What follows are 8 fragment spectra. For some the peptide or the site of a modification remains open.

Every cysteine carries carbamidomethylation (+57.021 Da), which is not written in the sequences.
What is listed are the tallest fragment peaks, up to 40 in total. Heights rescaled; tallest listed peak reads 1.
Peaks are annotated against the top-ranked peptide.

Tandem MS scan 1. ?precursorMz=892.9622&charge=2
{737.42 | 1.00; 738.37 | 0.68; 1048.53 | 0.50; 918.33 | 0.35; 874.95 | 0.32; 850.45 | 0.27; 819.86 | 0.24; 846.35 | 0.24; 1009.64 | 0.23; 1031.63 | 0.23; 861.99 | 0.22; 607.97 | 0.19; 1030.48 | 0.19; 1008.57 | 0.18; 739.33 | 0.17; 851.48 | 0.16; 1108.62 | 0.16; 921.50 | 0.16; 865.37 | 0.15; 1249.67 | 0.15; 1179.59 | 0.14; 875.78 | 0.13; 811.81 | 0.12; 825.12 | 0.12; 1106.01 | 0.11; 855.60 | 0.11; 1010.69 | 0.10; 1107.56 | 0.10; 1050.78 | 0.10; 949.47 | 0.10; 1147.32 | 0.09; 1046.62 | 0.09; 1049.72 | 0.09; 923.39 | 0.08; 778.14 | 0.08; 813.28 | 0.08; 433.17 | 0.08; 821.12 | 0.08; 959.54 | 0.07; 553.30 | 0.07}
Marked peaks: 553.30 -> y5+, 737.42 -> y7+, 846.35 -> b9-H2O+, 850.45 -> y8+, 851.48 -> y8+ M+1, 921.50 -> y9+, 1008.57 -> y10+, 1030.48 -> b11-H2O+, 1048.53 -> b11+, 1049.72 -> b11+ M+1, 1107.56 -> y11+, 1249.67 -> y13+
Possible sequences:
#1 YTTVAAAVSAIPSSFSGR 90%
PTMs: none
Mass error: -0.3 ppm
Stretches of unproven order: Y1-A5, P12-S13, S14-R18

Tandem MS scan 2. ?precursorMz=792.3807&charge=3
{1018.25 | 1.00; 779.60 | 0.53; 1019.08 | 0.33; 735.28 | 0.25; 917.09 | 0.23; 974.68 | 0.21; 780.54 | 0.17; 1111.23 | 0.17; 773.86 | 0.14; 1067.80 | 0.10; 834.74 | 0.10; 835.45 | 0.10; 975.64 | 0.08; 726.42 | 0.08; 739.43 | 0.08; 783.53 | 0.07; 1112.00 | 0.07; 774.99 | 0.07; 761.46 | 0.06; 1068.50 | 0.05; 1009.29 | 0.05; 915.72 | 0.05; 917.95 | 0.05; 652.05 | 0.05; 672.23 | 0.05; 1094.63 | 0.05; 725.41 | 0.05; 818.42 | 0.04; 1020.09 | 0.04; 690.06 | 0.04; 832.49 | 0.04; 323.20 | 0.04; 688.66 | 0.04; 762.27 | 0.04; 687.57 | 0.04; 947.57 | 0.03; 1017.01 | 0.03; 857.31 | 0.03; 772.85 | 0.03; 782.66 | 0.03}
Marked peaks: 323.20 -> b4-H2O+, 652.05 -> y12++, 672.23 -> b7-H2O+, 687.57 -> y13++, 735.28 -> y21-H2O+++, 761.46 -> y7+, 762.27 -> y7+ M+1, 773.86 -> y22+++, 779.60 -> y15++, 818.42 -> b8+, 832.49 -> y8+, 834.74 -> y16-H2O++ or y16-NH3++, 917.09 -> y17++, 947.57 -> y9+, 974.68 -> y18++, 1018.25 -> y19++, 1067.80 -> y20++, 1094.63 -> y10+, 1111.23 -> y21++
Possible sequences:
#1 GPSVSDFQPSAHAFDATDLSGLR 99%
PTMs: none
Mass error: +0.6 ppm
Stretches of unproven order: F7-Q8, P9-S10, H12-A13, T17-R23

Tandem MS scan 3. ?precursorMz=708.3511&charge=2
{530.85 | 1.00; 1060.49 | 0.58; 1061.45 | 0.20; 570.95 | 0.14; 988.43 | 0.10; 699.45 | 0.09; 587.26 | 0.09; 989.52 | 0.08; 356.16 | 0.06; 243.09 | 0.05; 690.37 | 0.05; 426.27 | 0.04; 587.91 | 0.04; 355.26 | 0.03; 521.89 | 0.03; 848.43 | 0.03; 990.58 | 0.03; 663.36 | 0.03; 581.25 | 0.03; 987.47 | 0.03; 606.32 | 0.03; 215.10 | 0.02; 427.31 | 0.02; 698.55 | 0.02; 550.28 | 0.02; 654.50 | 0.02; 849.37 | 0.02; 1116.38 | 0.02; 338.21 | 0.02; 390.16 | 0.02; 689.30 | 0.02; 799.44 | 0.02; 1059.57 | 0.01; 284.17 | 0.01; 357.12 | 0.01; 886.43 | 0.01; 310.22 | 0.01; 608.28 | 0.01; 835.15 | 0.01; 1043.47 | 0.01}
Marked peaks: 243.09 -> b2+, 338.21 -> b3-H2O+, 356.16 -> b3+, 357.12 -> b3+ M+1, 521.89 -> y10-H2O++, 530.85 -> y10++, 587.26 -> y11++, 663.36 -> y6+, 699.45 -> prec-H2O++, 1060.49 -> y10+, 1061.45 -> y10+ M+1
Possible sequences:
#1 ELIPDGQLCSAGR 99%
PTMs: only the fixed ones
Mass error: +0.1 ppm
Stretches of unproven order: E1-L2, P4-Q7, L8-R13

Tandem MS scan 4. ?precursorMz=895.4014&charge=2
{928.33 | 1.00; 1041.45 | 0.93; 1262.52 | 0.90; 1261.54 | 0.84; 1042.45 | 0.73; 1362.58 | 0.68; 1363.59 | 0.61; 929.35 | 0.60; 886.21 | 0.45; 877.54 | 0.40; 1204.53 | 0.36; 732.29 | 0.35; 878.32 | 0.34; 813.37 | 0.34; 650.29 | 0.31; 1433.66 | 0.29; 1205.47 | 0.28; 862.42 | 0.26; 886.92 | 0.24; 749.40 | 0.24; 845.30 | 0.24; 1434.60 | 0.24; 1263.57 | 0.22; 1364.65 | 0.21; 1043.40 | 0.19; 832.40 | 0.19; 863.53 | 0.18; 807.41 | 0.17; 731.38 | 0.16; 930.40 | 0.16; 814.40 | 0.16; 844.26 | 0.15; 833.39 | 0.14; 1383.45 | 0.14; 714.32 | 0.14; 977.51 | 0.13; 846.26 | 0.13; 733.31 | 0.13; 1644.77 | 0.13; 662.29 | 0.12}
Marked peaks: 650.29 -> y5+, 731.38 -> b7-H2O+, 732.29 -> b7-NH3+, 733.31 -> b7-NH3+ M+1, 749.40 -> b7+, 813.37 -> y6+, 814.40 -> y6+ M+1, 862.42 -> b8+, 863.53 -> b8+ M+1, 886.21 -> prec-H2O++, 928.33 -> y7+, 929.35 -> y7+ M+1, 977.51 -> b9+, 1041.45 -> y8+, 1042.45 -> y8+ M+1, 1204.53 -> y9+, 1205.47 -> y9+ M+1, 1261.54 -> y10+, 1362.58 -> y11+, 1363.59 -> y11+ M+1, 1433.66 -> y12+, 1434.60 -> y12+ M+1
Possible sequences:
#1 LNEATGYIDYDQMEK 99%
PTMs: none
Mass error: +0.3 ppm
Stretches of unproven order: L1-E3, D11-K15

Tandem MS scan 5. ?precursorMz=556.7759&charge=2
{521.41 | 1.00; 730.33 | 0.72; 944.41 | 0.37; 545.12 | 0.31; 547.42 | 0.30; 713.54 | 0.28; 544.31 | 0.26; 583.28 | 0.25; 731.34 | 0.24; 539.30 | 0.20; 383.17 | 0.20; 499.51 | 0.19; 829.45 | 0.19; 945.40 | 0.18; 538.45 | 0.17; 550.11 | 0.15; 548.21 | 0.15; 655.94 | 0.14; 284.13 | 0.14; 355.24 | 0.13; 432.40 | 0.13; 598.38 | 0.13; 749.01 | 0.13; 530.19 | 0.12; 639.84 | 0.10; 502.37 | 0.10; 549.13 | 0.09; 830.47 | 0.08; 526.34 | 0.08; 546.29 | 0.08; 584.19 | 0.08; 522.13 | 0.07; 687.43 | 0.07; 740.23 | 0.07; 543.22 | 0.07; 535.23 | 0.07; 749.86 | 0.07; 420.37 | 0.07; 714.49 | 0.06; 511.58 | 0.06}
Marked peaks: 284.13 -> b3+, 383.17 -> b4+, 420.37 -> y3+, 521.41 -> y8++, 530.19 -> b5+, 547.42 -> prec-H2O++, 583.28 -> y4+, 584.19 -> y4+ M+1, 730.33 -> y5+, 731.34 -> y5+ M+1, 829.45 -> y6+, 830.47 -> y6+ M+1, 944.41 -> y7+, 945.40 -> y7+ M+1
Possible sequences:
#1 APDVFYCLK 75%
#2 APDVFYCIK 20%

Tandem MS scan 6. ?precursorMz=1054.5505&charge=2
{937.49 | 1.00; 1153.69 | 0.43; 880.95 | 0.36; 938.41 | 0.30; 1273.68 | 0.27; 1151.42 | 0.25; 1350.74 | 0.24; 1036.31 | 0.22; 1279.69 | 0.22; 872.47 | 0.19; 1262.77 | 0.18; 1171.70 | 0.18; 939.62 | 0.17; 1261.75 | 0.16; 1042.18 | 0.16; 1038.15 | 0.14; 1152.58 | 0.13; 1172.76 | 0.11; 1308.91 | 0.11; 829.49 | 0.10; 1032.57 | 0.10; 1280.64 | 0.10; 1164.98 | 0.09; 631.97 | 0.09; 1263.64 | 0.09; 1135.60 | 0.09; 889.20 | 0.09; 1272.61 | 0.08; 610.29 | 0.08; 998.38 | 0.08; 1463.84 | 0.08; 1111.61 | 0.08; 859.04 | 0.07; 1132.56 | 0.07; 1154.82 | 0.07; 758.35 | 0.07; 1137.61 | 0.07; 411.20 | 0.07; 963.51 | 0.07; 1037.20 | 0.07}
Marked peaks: 758.35 -> b7+, 829.49 -> b8+, 880.95 -> y17++, 937.49 -> y9+, 938.41 -> y9+ M+1, 1032.57 -> y10-H2O+, 1153.69 -> b11-H2O+, 1154.82 -> b11-H2O+ M+1, 1171.70 -> b11+, 1172.76 -> b11+ M+1, 1261.75 -> y12-H2O+, 1279.69 -> y12+, 1280.64 -> y12+ M+1, 1350.74 -> y13+, 1463.84 -> y14+
Possible sequences:
#1 SFLPAELAQTLPFSSDSAVK 90%
PTMs: none
Mass error: +1.3 ppm
Stretches of unproven order: S1-L3, P4-E6, Q9-L11, P12-K20

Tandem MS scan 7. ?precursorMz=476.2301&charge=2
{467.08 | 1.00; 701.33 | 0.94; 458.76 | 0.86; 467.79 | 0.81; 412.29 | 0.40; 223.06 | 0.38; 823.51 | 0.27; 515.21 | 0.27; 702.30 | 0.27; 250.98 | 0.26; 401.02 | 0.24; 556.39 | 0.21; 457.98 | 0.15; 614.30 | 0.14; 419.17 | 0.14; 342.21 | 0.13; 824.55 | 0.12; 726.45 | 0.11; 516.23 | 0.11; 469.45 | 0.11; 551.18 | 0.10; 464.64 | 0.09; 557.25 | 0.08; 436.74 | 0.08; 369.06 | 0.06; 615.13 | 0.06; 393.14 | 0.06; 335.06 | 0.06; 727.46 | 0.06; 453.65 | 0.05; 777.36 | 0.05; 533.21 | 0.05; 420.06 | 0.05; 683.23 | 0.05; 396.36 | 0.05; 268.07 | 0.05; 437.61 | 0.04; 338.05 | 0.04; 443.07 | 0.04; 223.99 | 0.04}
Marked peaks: 223.06 -> a2+, 250.98 -> b2+, 338.05 -> b3+, 342.21 -> y6-H2O++, 401.02 -> y3+, 419.17 -> b4-H2O+, 420.06 -> b4-H2O+ M+1, 467.08 -> prec-H2O++, 515.21 -> y4+, 516.23 -> y4+ M+1, 533.21 -> b5-H2O+, 551.18 -> b5+, 614.30 -> y5+, 615.13 -> y5+ M+1, 683.23 -> y6-H2O+, 701.33 -> y6+, 702.30 -> y6+ M+1, 777.36 -> b7+
Possible sequences:
#1 SYSVNPER 99%
PTMs: none
Mass error: -0.1 ppm
Stretches of unproven order: S1-Y2, P6-E7

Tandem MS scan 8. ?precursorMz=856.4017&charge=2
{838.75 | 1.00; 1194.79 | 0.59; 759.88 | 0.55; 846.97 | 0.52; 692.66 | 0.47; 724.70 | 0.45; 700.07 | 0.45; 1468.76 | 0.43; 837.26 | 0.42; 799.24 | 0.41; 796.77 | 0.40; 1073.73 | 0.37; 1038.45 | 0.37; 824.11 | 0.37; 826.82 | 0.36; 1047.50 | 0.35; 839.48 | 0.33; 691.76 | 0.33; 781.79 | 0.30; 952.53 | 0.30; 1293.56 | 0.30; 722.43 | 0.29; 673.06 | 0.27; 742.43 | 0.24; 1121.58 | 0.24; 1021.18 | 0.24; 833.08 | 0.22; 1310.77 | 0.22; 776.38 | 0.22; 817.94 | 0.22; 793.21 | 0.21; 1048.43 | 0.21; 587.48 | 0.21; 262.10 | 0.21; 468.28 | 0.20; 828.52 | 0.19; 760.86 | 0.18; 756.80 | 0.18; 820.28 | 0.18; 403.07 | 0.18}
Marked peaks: 587.48 -> y5+, 846.97 -> prec-H2O++, 1038.45 -> b9+, 1047.50 -> y9+, 1048.43 -> y9+ M+1, 1194.79 -> y10+, 1293.56 -> y11+, 1310.77 -> b12+
Possible sequences:
#1 YGVVVM[Oxidation]DEESGQVQR 90%
PTMs: oxidation on M6
Mass error: +0.3 ppm
Stretches of unproven order: Y1-V4, D7-E9, G11-Q12, V13-R15

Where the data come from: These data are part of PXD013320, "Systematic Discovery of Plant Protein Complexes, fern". Species of origin: Ceratopteris richardii. Digested with trypsin. What were the spectra measured on? Orbitrap Fusion. Low-resolution MS/MS; allow 0.5 m/z on fragment masses.